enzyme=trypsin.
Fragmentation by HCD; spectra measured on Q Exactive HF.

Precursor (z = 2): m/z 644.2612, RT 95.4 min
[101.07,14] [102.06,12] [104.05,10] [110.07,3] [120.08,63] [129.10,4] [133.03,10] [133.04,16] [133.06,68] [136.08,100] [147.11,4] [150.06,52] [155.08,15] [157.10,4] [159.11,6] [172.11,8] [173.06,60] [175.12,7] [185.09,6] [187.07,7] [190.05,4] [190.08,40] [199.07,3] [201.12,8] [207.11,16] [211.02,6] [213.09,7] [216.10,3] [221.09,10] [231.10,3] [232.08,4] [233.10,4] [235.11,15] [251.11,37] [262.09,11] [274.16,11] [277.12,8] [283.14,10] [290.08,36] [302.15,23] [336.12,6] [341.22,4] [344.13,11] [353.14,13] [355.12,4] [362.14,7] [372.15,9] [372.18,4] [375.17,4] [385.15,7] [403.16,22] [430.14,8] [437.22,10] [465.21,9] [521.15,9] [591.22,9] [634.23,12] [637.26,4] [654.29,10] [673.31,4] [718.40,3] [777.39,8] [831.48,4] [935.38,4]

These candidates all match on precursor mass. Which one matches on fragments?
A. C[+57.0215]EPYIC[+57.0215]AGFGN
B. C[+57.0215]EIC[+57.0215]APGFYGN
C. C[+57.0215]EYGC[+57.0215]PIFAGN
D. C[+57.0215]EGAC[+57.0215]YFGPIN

B: C[+57.0215]EIC[+57.0215]APGFYGN. Matched ions (b and y): 4 for A, 8 for B, 3 for C and 2 for D.

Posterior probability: 0.99
Ions assigned: Imm-Y = 136.08, y1 = 133.06, Imm-F = 120.08, y2-NH3 = 173.06, y2 = 190.08, b2 = 290.08, internal PGF = 302.15, b3 = 403.16, a1 = 133.04, internal PG = 155.08, y3 = 353.14, Imm-E = 102.06, b5 = 634.23, a2 = 262.09, y6 = 654.29, internal YG = 221.09, internal PGFY = 465.21, b3-H2O = 385.15, y3-NH3 = 336.12, b8 = 935.38, a3 = 375.17, internal C[+57.0215]A = 232.08, y6-NH3 = 637.26